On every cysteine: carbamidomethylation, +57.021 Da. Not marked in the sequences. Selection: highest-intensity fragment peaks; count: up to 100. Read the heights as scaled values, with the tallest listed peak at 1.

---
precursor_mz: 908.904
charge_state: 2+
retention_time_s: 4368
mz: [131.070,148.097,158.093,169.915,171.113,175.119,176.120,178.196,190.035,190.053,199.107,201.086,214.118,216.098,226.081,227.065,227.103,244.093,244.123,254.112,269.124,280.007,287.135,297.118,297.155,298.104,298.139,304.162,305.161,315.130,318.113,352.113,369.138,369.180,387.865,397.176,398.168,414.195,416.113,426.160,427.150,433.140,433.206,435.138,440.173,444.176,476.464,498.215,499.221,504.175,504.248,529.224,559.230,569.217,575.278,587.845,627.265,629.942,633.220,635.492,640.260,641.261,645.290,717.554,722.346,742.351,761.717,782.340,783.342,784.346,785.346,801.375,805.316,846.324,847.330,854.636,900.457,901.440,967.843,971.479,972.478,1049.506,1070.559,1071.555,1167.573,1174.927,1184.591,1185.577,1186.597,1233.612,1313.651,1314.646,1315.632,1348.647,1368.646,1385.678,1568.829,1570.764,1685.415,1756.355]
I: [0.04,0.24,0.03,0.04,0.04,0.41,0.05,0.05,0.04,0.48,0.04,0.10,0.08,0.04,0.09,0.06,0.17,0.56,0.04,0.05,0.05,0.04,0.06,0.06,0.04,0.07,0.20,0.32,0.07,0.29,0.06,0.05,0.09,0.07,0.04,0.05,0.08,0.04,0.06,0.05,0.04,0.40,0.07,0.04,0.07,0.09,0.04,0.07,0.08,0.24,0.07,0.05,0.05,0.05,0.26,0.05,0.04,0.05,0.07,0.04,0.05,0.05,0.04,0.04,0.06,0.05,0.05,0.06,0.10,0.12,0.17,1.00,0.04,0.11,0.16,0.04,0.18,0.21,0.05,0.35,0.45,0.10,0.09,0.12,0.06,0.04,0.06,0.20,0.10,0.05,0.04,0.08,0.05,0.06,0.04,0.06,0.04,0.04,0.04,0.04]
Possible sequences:
1. [+42.0106]-M[+15.9949]QDAENVAVPEAAEER	0.99
Modified residues: acetylation on the N-terminus and oxidation on M1
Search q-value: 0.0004
Protein: Eukaryotic translation initiation factor 3 subunit B (Eif3b, Q8JZQ9)
Species: Mus musculus
Observed mass: 1815.793 Da
Residues the ladder does not order: P10-E11
Fragment matches:
- y1-NH3, 158.093
- internal VA, 171.113
- y1, 175.119
- b1, 190.053
- internal PE-CO, 199.107
- internal AE, 201.086
- internal NV, 214.118
- internal QD-CO, 216.098
- internal PE, 227.103
- internal QD, 244.093
- b2-CH4SO, 254.112
- y2-NH3, 287.135
- internal PEA, 298.139
- y2, 304.162
- internal QDA, 315.130
- b2, 318.113
- b3-CH4SO, 369.138
- internal PEAA, 369.180
- b3-NH3, 416.113
- b3, 433.140
- y3, 433.206
- internal QDAE, 444.176
- b4, 504.175
- y4, 504.248
- b5-CH4SO, 569.217
- y5, 575.278
- internal PEAAEE, 627.265
- b5, 633.220
- y7-NH3, 784.346
- y7, 801.375
- b7, 846.324
- y8, 900.457
- y9, 971.479
- y10, 1070.559
- y10 13C, 1071.555
- y11-NH3, 1167.573
- y11, 1184.591
- y12, 1313.651

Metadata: Organism(s): Mus musculus. Enzyme used for proteolysis: trypsin. Data were collected with HCD fragmentation on LTQ Orbitrap.